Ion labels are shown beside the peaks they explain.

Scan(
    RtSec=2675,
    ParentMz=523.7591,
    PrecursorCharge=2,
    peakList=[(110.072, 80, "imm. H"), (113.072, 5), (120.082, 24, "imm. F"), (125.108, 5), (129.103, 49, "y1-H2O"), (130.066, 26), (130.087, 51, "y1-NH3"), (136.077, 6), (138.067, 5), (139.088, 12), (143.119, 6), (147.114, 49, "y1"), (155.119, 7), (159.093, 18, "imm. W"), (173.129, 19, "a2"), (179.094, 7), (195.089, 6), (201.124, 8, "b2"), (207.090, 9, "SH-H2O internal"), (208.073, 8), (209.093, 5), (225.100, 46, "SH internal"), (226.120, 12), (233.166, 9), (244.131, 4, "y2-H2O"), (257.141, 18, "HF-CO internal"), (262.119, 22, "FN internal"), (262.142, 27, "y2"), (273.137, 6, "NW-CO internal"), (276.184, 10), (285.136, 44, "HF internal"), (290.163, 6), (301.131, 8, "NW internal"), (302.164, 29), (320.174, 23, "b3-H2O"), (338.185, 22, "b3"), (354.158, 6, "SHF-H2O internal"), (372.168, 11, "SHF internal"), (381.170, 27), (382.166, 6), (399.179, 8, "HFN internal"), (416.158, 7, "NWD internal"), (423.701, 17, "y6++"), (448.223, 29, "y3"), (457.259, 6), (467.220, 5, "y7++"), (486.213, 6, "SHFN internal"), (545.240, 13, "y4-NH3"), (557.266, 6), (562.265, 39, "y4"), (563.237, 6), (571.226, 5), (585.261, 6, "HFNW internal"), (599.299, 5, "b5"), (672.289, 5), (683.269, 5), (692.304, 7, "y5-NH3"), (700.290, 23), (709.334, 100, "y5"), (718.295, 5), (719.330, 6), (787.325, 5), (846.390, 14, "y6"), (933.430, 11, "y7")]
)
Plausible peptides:
* LSHFNWDK (prob. 99%)
Monoisotopic mass: 1045.4981 Da | Mass error: +5.3 ppm | Explained intensity: 75% | Backbone bonds with an ion: 7 of 7 | Protein match: E3 ubiquitin-protein ligase ARIH1 (ARIH1, Q9Y4X5) | Species: Homo sapiens | Observed mass: 1045.504 Da | Residues whose order the peaks leave open: none

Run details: Sample origin: Homo sapiens. Fragmentation used: HCD.